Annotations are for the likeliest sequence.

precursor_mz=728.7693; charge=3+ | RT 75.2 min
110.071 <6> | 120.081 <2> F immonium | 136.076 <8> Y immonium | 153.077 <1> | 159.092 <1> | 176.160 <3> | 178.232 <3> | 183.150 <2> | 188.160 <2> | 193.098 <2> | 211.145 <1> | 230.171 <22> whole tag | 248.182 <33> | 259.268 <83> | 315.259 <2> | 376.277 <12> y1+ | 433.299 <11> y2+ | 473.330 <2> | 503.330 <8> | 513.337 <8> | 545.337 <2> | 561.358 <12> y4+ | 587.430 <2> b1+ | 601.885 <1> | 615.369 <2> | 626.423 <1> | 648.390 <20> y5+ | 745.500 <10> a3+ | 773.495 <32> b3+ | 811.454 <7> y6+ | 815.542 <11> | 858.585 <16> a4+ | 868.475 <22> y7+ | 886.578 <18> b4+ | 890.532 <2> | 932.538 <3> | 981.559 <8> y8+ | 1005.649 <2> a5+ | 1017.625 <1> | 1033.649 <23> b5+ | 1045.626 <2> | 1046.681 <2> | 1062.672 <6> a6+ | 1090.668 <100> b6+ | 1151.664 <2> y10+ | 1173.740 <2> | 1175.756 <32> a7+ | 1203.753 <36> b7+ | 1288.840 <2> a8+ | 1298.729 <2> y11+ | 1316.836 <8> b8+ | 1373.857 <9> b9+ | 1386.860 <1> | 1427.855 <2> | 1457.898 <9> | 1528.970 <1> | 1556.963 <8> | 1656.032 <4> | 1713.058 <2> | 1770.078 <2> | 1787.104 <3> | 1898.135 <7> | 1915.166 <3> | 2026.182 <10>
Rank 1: (tmt)-K(tmt)GEIFGIIGYSGAGK(tmt) [0.99]
PTMs: a TMT 6/10/11-plex tag on the N-terminus, a TMT 6/10/11-plex tag on K1 and a TMT 6/10/11-plex tag on K15 | Chemical formula: C93[13C]12H169N20[15N]3O26 | Theoretical neutral mass: 2183.2923 Da | Error: -2.8 ppm | Cleavages seen: 12 of 14 | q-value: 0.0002 | Protein match: Methionine import ATP-binding protein MetN (metN, O32169) | Position in protein: 30-44 | Taxon: Bacillus subtilis | Precursor neutral mass: 2183.286 Da | Order not fixed by the main ion series: G2-E3, G12-A13

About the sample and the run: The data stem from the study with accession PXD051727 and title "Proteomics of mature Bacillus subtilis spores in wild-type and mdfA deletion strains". Species: Bacillus subtilis PY79. Digestion protease: trypsin. Data were collected on Orbitrap Fusion.